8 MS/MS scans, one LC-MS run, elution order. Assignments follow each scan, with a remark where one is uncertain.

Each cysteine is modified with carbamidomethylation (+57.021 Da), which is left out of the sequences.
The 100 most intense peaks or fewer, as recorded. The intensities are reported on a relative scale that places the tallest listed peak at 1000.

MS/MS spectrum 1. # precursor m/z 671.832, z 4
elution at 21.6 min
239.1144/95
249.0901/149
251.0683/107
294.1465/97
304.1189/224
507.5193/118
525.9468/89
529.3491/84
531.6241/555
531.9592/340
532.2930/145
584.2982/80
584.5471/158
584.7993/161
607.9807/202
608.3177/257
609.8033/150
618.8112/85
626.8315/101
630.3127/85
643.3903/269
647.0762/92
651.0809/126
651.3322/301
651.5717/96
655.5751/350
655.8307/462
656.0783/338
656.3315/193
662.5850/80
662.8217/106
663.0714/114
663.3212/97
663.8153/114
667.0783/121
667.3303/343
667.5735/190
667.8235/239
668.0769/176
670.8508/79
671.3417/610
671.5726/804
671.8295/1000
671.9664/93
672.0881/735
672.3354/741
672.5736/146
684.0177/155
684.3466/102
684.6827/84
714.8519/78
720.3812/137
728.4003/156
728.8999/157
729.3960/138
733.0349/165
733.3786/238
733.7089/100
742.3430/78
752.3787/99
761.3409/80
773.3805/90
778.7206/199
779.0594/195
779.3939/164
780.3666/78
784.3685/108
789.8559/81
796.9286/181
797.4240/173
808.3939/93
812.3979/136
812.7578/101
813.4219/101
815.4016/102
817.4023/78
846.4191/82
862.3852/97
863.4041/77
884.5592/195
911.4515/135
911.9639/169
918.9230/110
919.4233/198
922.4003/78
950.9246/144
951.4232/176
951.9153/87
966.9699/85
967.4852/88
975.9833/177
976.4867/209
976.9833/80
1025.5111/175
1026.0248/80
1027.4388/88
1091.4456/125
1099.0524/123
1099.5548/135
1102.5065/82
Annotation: 531.6241 y13³⁺, 655.8307 p-CH4SO⁴⁺ 13C, 655.5751 p-CH4SO⁴⁺, 667.3303 p-NH3⁴⁺, 531.9592 y13³⁺ 13C, 656.0783 p-CH4SO⁴⁺ 13C2, 643.3903 y5, 608.3177 y16³⁺ 13C, 976.4867 y17²⁺ 13C, 607.9807 y16³⁺, 778.7206 y20³⁺, 884.5592 y7, 779.0594 y20³⁺ 13C, 656.3315 p-CH4SO⁴⁺ 13C3, 796.9286 y13²⁺, 975.9833 y17²⁺, 1025.5111 y18²⁺, 797.4240 y13²⁺ 13C, 733.0349 y19³⁺, 779.3939 y20³⁺ 13C2, 584.7993 y20⁴⁺ 13C2, 584.5471 y20⁴⁺ 13C, 728.8999 y12²⁺ 13C, 728.4003 y12²⁺, 684.0177 y18³⁺, 249.0901 b2, 532.2930 y13³⁺ 13C2, 729.3960 y12²⁺ 13C2, 812.3979 y21³⁺, 911.4515 y16²⁺, 1099.5548 y19²⁺ 13C, 1091.4456 b10, 1099.0524 y19²⁺, 667.0783 p-H2O⁴⁺, 684.3466 y18³⁺ 13C, 862.3852 b7, 967.4852 y17-NH3²⁺, 1027.4388 b10-CH4SO, 966.9699 y17-H2O²⁺, 529.3491 y4, 684.6827 y18³⁺ 13C2, 584.2982 y20⁴⁺, 976.9833 y17²⁺ 13C2
Best match: M(+15.99)TTHFVEGGDHGNREDKINQLIR isolated at M+1 (confidence 98%)

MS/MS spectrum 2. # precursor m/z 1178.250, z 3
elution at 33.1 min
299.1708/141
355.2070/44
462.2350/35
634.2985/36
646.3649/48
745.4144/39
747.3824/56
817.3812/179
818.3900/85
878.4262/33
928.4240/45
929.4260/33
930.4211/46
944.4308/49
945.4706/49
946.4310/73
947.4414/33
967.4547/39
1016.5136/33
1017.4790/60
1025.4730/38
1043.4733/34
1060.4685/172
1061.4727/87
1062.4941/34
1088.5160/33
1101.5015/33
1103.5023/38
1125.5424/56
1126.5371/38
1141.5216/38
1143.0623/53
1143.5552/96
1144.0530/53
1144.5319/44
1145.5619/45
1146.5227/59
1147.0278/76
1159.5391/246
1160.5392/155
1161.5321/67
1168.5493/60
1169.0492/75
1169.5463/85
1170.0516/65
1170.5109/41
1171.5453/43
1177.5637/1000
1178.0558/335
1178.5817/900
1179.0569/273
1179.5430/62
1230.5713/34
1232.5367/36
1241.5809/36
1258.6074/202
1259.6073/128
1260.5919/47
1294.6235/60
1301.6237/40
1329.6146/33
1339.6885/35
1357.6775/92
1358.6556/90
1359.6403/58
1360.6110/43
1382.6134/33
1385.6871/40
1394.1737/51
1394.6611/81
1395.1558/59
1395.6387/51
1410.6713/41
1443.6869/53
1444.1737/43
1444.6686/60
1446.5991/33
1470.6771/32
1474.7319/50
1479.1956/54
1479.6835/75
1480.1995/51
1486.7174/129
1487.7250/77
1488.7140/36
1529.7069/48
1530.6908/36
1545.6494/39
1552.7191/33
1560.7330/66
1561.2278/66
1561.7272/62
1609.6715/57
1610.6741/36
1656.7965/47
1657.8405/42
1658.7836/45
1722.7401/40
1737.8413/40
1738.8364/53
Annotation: 1159.5391 y10, 1258.6074 y11, 817.3812 y7, 1060.4685 y9, 1160.5392 y10 13C, 299.1708 b3, 1486.7174 y13, 1259.6073 y11 13C, 1357.6775 y12, 1358.6556 y26²⁺, 1061.4727 y9 13C, 818.3900 y7 13C, 1487.7250 y13 13C, 946.4310 y8, 1560.7330 y30²⁺, 1561.2278 y30²⁺ 13C, 1561.7272 y30²⁺ 13C2, 1479.1956 y29²⁺, 1443.6869 y28²⁺, 1394.1737 y27²⁺, 1474.7319 b14, 646.3649 b6, 1656.7965 y15, 928.4240 y8-H2O, 355.2070 y3, 745.4144 b7, 1141.5216 y10-H2O, 1241.5809 y11-NH3, 1339.6885 y12-H2O, 462.2350 internal GQLY, 929.4260 y8-H2O 13C, 947.4414 y8 13C, 1470.6771 y29-NH3²⁺
Best match: IGQLYAVAEASKNETGGGEGIEVVVNEPYSDHAK isolated at M+1 (confidence 90%)

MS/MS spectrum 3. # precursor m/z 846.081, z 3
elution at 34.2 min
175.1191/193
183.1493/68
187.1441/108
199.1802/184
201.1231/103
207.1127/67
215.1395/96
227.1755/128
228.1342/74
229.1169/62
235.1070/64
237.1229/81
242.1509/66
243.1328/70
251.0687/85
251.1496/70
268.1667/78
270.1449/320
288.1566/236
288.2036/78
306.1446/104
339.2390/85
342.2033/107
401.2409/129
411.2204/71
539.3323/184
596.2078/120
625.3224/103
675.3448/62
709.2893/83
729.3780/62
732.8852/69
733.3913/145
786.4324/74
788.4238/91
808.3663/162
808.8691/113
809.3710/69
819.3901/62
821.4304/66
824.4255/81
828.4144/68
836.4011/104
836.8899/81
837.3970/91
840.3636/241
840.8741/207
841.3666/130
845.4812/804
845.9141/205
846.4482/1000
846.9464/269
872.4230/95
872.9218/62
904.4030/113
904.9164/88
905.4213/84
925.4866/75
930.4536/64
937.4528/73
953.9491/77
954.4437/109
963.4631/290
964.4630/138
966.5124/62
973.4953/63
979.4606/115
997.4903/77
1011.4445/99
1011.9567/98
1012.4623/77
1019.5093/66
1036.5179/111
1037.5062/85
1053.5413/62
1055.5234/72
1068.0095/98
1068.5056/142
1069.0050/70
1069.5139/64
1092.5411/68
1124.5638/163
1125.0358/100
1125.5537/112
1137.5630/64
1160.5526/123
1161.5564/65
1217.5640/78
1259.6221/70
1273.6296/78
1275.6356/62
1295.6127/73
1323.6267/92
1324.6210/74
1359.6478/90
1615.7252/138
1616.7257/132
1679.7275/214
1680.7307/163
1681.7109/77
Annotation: 270.1449 b3-H2O, 840.3636 y13²⁺, 288.1566 b3, 1679.7275 y13, 175.1191 y1, 1680.7307 y13 13C, 1124.5638 y18²⁺, 808.3663 y13-CH4SO²⁺, 1068.5056 y17²⁺ 13C, 1615.7252 y13-CH4SO, 1616.7257 y13-CH4SO 13C, 401.2409 b4, 979.4606 y16-CH4SO²⁺, 904.4030 y14²⁺, 808.8691 y13-CH4SO²⁺ 13C, 954.4437 y15²⁺ 13C, 342.2033 internal LLD, 1011.4445 y16²⁺, 1068.0095 y17²⁺, 1037.5062 y8, 1217.5640 y10-CH4SO, 953.9491 y15²⁺, 411.2204 y6²⁺, 1069.0050 y17²⁺ 13C2, 809.3710 y13-CH4SO²⁺ 13C2, 821.4304 y6, 1069.5139 y17²⁺ 13C3, 973.4953 y8-CH4SO
Best match: SSILLDVKPWDDETDM(+15.99)KELER isolated at M+1 (confidence 50%); SSIILDVKPWDDETDM(+15.99)KELER isolated at M+1 (confidence 50%)
Leucine and isoleucine cannot be told apart here.

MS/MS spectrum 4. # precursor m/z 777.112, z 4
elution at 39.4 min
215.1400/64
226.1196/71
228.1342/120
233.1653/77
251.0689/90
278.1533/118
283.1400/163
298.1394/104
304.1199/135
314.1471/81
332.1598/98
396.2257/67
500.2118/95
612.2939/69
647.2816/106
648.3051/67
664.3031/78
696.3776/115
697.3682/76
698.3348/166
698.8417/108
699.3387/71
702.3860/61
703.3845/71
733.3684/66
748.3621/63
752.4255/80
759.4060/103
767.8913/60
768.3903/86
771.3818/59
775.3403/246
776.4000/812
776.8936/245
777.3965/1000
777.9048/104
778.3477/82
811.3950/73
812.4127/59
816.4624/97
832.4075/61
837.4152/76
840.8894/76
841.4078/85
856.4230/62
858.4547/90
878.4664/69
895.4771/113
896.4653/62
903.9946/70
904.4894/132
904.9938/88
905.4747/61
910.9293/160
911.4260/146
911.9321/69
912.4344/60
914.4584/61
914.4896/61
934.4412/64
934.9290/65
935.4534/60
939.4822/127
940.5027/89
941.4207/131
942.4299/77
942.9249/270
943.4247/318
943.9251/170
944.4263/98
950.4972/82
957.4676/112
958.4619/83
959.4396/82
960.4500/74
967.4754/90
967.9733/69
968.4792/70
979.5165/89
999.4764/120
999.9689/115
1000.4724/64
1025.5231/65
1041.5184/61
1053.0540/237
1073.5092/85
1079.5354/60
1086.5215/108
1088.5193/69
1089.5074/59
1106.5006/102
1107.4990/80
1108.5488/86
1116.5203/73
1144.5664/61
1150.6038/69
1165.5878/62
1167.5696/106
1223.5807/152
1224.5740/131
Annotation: 943.4247 y17²⁺ 13C, 942.9249 y17²⁺, 775.3403 b7, 943.9251 y17²⁺ 13C2, 910.9293 y17-CH4SO²⁺, 1223.5807 y10, 911.4260 y17-CH4SO²⁺ 13C, 941.4207 b9-H2O, 1224.5740 y10 13C, 999.4764 y18²⁺, 278.1533 y2, 957.4676 y8, 1086.5215 y9, 647.2816 b6, 298.1394 b3, 1106.5006 b10, 944.4263 y17²⁺ 13C3, 332.1598 internal PSF, 500.2118 b5, 967.4754 y18-CH4SO²⁺, 959.4396 b9, 314.1471 internal PSF-H2O, 1107.4990 b10 13C, 942.4299 b9-H2O 13C, 840.8894 y15²⁺, 960.4500 b9 13C, 1116.5203 y20²⁺, 968.4792 y18-CH4SO²⁺ 13C2, 911.9321 y17-CH4SO²⁺ 13C2, 967.9733 y18-CH4SO²⁺ 13C, 612.2939 y10²⁺, 856.4230 y7, 912.4344 y17-CH4SO²⁺ 13C3
Best match: APEAMFQPSFLGM(+15.99)ESAGIHETTYNSIMK isolated at M+2 (confidence 98%)

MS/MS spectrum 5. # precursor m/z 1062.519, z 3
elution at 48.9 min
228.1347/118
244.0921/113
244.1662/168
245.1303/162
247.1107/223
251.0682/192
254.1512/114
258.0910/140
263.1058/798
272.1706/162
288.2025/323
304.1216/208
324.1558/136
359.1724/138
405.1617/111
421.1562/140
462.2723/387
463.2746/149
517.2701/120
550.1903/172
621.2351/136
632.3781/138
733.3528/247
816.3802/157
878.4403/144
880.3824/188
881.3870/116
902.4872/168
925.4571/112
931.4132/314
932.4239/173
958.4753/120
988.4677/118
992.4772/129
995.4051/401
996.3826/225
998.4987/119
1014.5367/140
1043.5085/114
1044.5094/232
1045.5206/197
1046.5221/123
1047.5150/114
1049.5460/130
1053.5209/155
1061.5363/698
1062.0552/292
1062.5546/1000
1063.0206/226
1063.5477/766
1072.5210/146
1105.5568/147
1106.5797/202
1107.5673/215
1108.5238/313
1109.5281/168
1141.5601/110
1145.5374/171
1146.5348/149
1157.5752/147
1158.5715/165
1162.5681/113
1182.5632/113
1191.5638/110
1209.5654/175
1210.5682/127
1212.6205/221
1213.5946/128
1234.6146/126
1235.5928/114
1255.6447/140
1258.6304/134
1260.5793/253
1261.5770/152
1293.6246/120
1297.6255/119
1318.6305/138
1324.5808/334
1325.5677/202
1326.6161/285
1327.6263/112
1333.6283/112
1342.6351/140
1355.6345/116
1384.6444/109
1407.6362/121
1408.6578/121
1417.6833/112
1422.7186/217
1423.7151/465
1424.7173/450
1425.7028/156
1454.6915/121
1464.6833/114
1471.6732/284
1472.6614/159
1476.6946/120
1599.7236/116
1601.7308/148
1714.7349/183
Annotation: 995.4051 y8, 462.2723 b4, 1324.5808 y11, 288.2025 y2, 931.4132 y8-CH4SO, 1471.6732 y12, 1260.5793 y11-CH4SO, 733.3528 y6, 880.3824 y7, 1714.7349 y14, 1209.5654 y10, 932.4239 y8-CH4SO 13C, 1261.5770 y11-CH4SO 13C, 463.2746 b4 13C, 1210.5682 y10 13C, 1407.6362 y12-CH4SO, 517.2701 y4, 1599.7236 y13, 881.3870 y7 13C
Best match: GYKIPVIEN(+0.98)LGATLDQFDTIDM(+15.99)SENDIR isolated at M+1 (confidence 55%); GYKIPVIENLGATLDQFDTIDM(+15.99)SENDIR isolated at M+2 (confidence 35%)
Deamidation and a 13C precursor both add about 1 Da.

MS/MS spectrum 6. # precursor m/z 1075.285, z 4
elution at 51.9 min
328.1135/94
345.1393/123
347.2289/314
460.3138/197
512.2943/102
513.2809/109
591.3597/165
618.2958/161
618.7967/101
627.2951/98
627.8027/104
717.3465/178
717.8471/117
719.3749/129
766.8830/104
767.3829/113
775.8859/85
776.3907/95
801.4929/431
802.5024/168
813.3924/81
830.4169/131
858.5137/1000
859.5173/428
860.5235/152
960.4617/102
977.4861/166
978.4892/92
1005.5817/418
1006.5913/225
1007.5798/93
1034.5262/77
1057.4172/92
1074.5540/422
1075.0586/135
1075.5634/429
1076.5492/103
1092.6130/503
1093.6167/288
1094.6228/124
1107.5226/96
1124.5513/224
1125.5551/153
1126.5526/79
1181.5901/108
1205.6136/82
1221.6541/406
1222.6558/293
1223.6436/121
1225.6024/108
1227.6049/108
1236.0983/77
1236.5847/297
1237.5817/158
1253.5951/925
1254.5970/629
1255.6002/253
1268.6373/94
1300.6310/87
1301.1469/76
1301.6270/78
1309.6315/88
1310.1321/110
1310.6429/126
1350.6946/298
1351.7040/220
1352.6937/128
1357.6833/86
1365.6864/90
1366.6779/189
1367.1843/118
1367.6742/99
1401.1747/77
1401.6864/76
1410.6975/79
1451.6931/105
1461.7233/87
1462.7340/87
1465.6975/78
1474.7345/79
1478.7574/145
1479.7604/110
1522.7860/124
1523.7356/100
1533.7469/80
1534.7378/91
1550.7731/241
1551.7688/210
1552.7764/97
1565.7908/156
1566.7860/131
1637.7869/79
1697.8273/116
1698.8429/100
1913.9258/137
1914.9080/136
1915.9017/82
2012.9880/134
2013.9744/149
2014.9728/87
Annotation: 858.5137 y8, 1253.5951 b10, 1254.5970 b10 13C, 1092.6130 y10, 801.4929 y7, 859.5173 y8 13C, 1005.5817 y9, 1221.6541 y11, 347.2289 y3, 1350.6946 y12, 1236.5847 b10-NH3, 1222.6558 y11 13C, 1093.6167 y10 13C, 1255.6002 b10 13C2, 1550.7731 b13, 1006.5913 y9 13C, 1124.5513 b9, 1351.7040 y12 13C, 1551.7688 b13 13C, 460.3138 y4, 717.3465 b12-H2O²⁺, 802.5024 y7 13C, 977.4861 b8, 591.3597 y5, 618.2958 b10-H2O²⁺, 1237.5817 b10-NH3 13C, 1565.7908 y14, 1125.5551 b9 13C, 860.5235 y8 13C2, 2013.9744 b17 13C, 1478.7574 y13, 1913.9258 b16, 2012.9880 b17, 830.4169 b7, 1566.7860 y14 13C, 1310.6429 b22²⁺ 13C2, 1094.6228 y10 13C2, 345.1393 internal SQE, 717.8471 b12-H2O²⁺ 13C, 1697.8273 b14, 767.3829 b13-NH3²⁺, 1310.1321 b22²⁺ 13C, 1479.7604 y13 13C, 513.2809 b4, 1225.6024 a10, 1451.6931 b12, 766.8830 b13-H2O²⁺, 627.8027 b10²⁺ 13C, 960.4617 b8-NH3, 618.7967 b10-H2O²⁺ 13C, 1698.8429 b14 13C, 627.2951 b10²⁺, 1552.7764 b13 13C2, 1107.5226 b9-NH3, 776.3907 b13²⁺ 13C, 978.4892 b8 13C, 1534.7378 b13-NH3 13C, 1309.6315 b22²⁺, 1461.7233 y13-NH3, 2014.9728 b17 13C2, 1462.7340 y13-NH3 13C, 1300.6310 b22-H2O²⁺, 775.8859 b13²⁺, 813.3924 b7-NH3, 1533.7469 b13-NH3, 1637.7869 b28-NH3²⁺, 1126.5526 b9 13C2, 1401.1747 b24-NH3²⁺, 1401.6864 b24-NH3²⁺ 13C
Best match: QLDRPGYFFEPTVFTDVKDNTFLSQEESFGPIMIISK isolated at M+2 (confidence 75%); QLDRPGYFFEPTVFTDVKDN(+0.98)TFLSQEESFGPIMIISK isolated at M+1 (confidence 25%)
Deamidation and a 13C precursor both add about 1 Da.

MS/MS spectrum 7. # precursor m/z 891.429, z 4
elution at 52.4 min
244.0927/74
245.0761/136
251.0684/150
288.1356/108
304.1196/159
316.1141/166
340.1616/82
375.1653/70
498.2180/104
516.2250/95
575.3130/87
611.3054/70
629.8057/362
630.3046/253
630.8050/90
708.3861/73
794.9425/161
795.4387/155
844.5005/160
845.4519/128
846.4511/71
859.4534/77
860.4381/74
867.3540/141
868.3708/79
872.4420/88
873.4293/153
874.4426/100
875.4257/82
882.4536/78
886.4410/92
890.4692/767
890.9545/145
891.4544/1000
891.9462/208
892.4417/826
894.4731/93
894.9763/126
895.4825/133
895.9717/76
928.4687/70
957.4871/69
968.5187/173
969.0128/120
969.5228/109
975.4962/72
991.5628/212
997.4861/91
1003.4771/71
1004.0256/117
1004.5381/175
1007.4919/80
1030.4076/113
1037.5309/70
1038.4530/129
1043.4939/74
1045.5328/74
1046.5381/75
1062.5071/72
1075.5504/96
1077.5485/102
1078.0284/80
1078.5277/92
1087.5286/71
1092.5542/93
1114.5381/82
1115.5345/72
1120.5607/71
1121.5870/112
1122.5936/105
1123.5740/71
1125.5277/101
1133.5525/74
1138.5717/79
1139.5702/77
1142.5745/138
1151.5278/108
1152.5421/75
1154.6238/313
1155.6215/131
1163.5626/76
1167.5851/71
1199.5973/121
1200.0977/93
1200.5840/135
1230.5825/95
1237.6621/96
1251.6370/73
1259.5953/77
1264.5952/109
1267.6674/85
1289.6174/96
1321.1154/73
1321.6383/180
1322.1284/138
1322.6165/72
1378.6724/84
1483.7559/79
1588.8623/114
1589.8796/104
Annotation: 968.5187 y16²⁺, 794.9425 y13²⁺, 795.4387 y13²⁺ 13C, 895.4825 y15²⁺ 13C, 845.4519 y7, 894.9763 y15²⁺, 1199.5973 y20²⁺, 969.0128 y16²⁺ 13C, 1004.0256 y17²⁺, 1588.8623 y13, 1121.5870 y9, 969.5228 y16²⁺ 13C2, 288.1356 b3-H2O, 1122.5936 y9 13C, 1077.5485 y18²⁺, 1200.0977 y20²⁺ 13C, 859.4534 y14²⁺, 1133.5525 y19-NH3²⁺, 708.3861 y6, 1321.1154 y22²⁺, 846.4511 y7 13C, 1167.5851 y20-CH4SO²⁺, 375.1653 b4-H2O
Best match: FSASVDEALNEDEM(+15.99)AFAEPLKEYLHFSDVLK isolated at M+2 (confidence 90%)

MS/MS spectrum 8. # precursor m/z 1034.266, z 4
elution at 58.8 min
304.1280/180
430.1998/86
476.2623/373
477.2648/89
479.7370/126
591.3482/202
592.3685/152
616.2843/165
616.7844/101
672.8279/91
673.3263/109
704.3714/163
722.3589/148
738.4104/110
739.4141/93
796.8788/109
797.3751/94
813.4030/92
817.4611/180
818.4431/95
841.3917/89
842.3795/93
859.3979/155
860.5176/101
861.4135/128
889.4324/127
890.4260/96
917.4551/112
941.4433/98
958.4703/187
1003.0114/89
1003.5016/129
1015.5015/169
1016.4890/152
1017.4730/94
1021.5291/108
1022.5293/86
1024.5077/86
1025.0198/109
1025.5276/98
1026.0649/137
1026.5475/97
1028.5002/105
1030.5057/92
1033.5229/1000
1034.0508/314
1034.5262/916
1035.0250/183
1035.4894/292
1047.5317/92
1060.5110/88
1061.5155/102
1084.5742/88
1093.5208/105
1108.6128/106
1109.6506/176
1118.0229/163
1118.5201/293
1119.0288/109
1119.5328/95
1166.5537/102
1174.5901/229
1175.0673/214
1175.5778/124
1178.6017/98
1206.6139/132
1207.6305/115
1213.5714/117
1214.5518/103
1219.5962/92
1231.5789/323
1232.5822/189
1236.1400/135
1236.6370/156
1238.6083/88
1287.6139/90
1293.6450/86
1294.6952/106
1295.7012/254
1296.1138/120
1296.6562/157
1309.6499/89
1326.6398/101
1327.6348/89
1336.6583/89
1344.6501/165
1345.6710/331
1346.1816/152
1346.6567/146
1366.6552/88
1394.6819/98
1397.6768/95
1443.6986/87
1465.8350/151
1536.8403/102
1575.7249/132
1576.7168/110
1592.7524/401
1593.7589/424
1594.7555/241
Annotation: 1593.7589 y14 13C, 1592.7524 y14, 476.2623 y4, 1231.5789 b12, 1118.5201 y20²⁺ 13C, 1594.7555 y14 13C2, 1174.5901 y21²⁺, 1232.5822 b12 13C, 958.4703 b9, 817.4611 y7, 1344.6501 b13, 704.3714 y6, 1118.0229 y20²⁺, 859.3979 b8, 1206.6139 y11, 1575.7249 y14-NH3, 889.4324 y16²⁺, 1213.5714 b12-H2O, 1576.7168 y14-NH3 13C, 796.8788 y14²⁺, 1119.0288 y20²⁺ 13C2, 1021.5291 y9, 1214.5518 b12-NH3, 1326.6398 b13-H2O, 1394.6819 y25²⁺, 941.4433 b9-NH3, 1119.5328 y20²⁺ 13C3, 797.3751 y14²⁺ 13C, 842.3795 b8-NH3, 477.2648 y4 13C, 1336.6583 y24-NH3²⁺, 1327.6348 b13-H2O 13C, 841.3917 b8-H2O, 1003.0114 y18²⁺, 1060.5110 y19²⁺, 1366.6552 y12, 1443.6986 b14, 1022.5293 y9 13C
Best match: QVMDSGQLVSDALVVELIDDNLGKPECANGFLLDGFPR isolated at M+2 (confidence 85%); QVMDSGQLVSDALVVELIDDN(+0.98)LGKPECANGFLLDGFPR isolated at M+1 (confidence 10%)
Deamidation and a 13C precursor both add about 1 Da.

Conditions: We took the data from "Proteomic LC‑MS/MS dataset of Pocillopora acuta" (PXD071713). Source organism: Pocillopora acuta. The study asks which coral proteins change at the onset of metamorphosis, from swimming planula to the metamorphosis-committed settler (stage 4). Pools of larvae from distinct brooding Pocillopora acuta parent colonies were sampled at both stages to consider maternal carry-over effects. Pools of 10 larvae extracted with TFA and neutralised with Tris, reduced (TCEP), alkylated (chloroacetamide), trypsin-digested and C18-desalted. NanoLC on CSH C18 with a 45 min gradient, Q Exactive HF, positive ESI, Top20 DDA. Enzyme used for proteolysis: trypsin. Peptides were fragmented with HCD and the spectra were recorded on Q Exactive HF.